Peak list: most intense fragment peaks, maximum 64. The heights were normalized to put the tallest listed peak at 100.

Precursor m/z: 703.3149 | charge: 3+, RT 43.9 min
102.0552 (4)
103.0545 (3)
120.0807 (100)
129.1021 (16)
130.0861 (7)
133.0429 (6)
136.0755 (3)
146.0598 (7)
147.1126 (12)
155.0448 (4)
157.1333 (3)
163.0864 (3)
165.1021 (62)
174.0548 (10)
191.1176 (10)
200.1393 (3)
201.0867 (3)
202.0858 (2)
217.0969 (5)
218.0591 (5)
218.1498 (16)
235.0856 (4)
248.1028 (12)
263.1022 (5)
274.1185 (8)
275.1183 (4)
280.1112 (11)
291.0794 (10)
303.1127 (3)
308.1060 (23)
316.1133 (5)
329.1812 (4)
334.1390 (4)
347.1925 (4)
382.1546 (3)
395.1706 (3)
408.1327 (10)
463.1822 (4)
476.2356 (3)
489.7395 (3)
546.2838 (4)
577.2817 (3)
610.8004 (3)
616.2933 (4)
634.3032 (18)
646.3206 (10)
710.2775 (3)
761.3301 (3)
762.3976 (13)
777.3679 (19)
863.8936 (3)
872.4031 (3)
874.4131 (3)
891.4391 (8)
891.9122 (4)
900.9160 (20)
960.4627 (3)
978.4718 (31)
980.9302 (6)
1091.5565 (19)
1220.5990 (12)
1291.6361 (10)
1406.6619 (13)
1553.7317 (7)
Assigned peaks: 102.06 = imm(E), 120.08 = imm(F), 129.10 = y1-18, 130.09 = y1-17, 133.04 = imm(C(cam)), 147.11 = y1, 200.14 = y2-18, 201.09 = internal AE, 218.06 = internal C(cam)G, 218.15 = y2, 248.10 = internal GW(kyn), 263.10 = internal FD, 280.11 = a2, 308.11 = b2, 316.11 = internal DAE, 329.18 = y3-18, 334.14 = internal FDA, 347.19 = y3, 395.17 = internal GW(kyn)F, 408.13 = internal C(cam)GW(kyn), 463.18 = internal FDAE, 476.24 = y4, 489.74 = y9^2, 546.28 = y10^2, 577.28 = y5, 610.80 = y11^2, 616.29 = y6-18, 634.30 = y6, 646.32 = y12^2, 762.40 = y7, 777.37 = y14^2, 863.89 = y15-17^2, 872.40 = y15^2, 874.41 = y8-17, 891.44 = y8, 891.91 = y16-18^2, 900.92 = y16^2, 960.46 = y9-18, 978.47 = y9, 980.93 = y17^2, 1091.56 = y10, 1220.60 = y11, 1291.64 = y12, 1406.66 = y13, 1553.73 = y14
Leading candidate: FC(cam)GW(kyn)FDAELSEKGTEEAK (fairly high, 90%)
Modifications: carbamidomethylation on C2 and oxidation to kynurenine on W4
Theoretical neutral mass: 2106.9204 Da
Mass error: +1.2 ppm
Bond coverage: 17 of 17
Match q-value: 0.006
Protein: Phosphoglycerate mutase 2 (PGAM2, P15259)
Observed mass: 2106.923 Da
Residues whose order the peaks leave open: none

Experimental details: The sample under study is from Homo sapiens. Conditions of this sample: material: right atrium biopsy; clinical group: mitral valve regurgitation; fraction: 1. Protein cleavage by trypsin. Run on Q Exactive, fragmented with HCD.